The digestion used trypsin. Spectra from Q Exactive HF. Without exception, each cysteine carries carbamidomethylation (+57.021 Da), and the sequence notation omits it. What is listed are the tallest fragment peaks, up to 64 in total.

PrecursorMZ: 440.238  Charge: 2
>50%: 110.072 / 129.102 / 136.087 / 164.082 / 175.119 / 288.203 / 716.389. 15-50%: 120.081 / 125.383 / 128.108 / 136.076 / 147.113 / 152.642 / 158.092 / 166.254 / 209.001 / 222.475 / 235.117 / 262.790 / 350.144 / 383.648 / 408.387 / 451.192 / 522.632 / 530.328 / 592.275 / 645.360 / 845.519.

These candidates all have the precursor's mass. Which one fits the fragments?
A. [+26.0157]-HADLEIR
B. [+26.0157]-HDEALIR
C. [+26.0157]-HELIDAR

Option: A; peptide: [+26.0157]-HADLEIR.

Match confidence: highly likely
Interpreted peaks:
imm. H: 110.072
a1: 136.087
y1-17: 158.092
b1: 164.082
y1: 175.119
b2: 235.117
y2: 288.203
b3: 350.144
y4: 530.328
b5: 592.275
y5: 645.360
y6: 716.389